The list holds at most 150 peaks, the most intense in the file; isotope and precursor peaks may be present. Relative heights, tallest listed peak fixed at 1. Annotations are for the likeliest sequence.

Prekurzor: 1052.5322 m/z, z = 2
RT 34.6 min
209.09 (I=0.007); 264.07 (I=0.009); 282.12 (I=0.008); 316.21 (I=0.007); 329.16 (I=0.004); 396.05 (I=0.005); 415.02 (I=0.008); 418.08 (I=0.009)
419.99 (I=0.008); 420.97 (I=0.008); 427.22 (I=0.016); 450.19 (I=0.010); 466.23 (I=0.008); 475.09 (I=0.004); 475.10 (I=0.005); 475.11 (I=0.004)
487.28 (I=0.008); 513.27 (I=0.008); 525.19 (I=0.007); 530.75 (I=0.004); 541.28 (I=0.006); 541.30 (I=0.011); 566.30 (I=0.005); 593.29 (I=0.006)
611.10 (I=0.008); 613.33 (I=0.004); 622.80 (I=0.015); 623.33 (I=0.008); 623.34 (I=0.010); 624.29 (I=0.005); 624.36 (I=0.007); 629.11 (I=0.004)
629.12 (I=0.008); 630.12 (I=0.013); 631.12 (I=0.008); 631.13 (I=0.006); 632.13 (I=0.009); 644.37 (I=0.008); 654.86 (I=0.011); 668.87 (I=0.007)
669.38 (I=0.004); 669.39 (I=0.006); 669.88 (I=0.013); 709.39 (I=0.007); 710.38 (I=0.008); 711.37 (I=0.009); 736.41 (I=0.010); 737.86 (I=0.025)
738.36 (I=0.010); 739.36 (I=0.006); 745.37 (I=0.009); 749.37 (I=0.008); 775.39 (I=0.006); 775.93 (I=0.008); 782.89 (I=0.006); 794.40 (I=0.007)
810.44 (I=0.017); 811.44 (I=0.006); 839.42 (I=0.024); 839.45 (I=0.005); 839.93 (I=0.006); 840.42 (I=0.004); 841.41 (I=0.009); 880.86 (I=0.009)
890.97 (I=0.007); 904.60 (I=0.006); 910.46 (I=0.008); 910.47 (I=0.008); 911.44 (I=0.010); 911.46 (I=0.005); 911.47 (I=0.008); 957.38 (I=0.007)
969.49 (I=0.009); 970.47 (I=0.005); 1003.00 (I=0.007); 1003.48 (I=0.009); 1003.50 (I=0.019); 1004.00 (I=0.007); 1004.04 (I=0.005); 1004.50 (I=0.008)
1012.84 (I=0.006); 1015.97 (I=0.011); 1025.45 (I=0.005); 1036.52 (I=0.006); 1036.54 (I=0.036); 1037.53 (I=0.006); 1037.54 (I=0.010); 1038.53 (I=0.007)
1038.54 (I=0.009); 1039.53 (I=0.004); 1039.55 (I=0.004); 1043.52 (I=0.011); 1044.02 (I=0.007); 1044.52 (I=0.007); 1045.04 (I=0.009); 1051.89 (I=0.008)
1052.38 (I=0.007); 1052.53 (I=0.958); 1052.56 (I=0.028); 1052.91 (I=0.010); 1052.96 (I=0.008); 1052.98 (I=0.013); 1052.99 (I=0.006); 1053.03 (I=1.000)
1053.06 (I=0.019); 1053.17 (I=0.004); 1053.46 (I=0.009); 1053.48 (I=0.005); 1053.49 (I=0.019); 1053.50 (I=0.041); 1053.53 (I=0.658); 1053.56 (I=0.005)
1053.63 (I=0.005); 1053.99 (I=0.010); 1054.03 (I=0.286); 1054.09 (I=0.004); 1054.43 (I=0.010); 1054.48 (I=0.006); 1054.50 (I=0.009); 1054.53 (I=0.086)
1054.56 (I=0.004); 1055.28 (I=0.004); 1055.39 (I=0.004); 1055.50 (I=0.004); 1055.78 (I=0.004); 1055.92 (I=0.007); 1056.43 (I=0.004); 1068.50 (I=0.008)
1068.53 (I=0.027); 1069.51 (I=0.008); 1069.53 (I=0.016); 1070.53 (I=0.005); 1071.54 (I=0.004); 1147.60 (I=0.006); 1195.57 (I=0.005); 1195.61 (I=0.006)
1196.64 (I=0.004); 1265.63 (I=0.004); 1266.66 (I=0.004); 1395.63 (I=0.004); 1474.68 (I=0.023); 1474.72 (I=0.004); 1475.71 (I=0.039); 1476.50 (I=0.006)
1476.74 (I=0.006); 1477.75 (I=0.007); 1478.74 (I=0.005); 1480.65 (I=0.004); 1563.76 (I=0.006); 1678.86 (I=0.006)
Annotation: p^2+ 1052.53 | y_10 1036.54 | b_11 1068.53 | b_8 839.42 | y_8 810.44 | b_11 13C 1069.53 | b_4 427.22 | y_5 541.30 | p-18^2+ 1043.52 | b_6 623.34 | y_10 13C 1037.54 | y_10 13C2 1038.54 | int. PAPEA 466.23 | b_7 710.38 | b_9 910.46 | p-18^2+ 13C 1044.02 | p-18^2+ 13C2 1044.52 | y_20^2+ 1003.00 | y_7 709.39 | y_8 13C 811.44 | b_16 1563.76 | b_9 13C 911.46 | b_11 13C2 1070.53 | b_8 13C 840.42 | b_15-18 1474.72 | y_13 1265.63 | b_11 13C3 1071.54
Rank 1: VPETPVSEASAPETPAPEAPK
Match confidence: 99%
PTMs: none | Theoretical neutral mass: 2103.0372 Da | Precursor error: +6.0 ppm | Backbone bonds with an ion: 10 of 20 | Protein: Ribonuclease PH (NEF87_002550, A0ABY6HS78) | Residues: 297-317 | Protein's organism: Candidatus Lokiarchaeum | Observed mass: 2103.050 Da | Order taken from the database: P2-T4, P5-V6, S10-A11, P12-E13, P15-A16, P17-K21

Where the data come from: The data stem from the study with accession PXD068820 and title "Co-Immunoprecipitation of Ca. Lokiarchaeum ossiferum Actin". The material is from Candidatus Lokiarchaeum ossiferum. Experimental condition: material: formaldehyde-crosslinked cell lysate; treatment: IgG beads (control); extract: immunoprecipitation, on-bead digest. Digestion protease: trypsin. Spectrometer: timsTOF HT.